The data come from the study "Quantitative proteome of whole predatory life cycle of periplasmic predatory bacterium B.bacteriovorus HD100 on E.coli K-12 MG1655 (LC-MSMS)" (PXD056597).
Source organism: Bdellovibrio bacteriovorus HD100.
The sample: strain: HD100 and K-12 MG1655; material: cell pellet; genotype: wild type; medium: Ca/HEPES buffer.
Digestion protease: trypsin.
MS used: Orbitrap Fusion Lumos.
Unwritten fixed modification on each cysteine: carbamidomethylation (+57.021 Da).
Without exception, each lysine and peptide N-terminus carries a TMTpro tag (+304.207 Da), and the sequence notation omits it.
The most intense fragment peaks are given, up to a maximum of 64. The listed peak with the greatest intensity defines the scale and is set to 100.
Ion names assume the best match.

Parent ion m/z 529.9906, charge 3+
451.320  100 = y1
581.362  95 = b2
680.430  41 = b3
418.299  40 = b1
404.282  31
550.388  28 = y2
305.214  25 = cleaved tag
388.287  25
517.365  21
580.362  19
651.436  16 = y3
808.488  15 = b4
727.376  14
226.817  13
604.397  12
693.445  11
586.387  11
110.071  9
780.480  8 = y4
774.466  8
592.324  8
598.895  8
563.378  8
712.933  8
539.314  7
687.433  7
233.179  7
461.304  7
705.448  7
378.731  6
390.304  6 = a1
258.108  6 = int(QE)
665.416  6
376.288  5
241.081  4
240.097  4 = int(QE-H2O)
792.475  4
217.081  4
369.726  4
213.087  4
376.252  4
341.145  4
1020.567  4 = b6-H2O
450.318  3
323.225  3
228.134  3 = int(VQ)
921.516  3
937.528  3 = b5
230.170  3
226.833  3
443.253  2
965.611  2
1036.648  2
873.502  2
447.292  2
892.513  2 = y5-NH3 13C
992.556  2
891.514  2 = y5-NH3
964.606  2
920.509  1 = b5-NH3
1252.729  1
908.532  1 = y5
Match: LYVQETVK
Match confidence: 0.99
PTMs: only the fixed ones
Elemental formula: C61[13C]14H124N12[15N]4O20
Precursor error: -1.8 ppm
Share of listed intensity explained: 56%
Backbone bonds with an ion: 7 of 7
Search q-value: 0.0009
Protein: Lipoprotein (Bd0998, Q6MP66)
Organism: Bdellovibrio bacteriovorus
Neutral mass: 1586.950 Da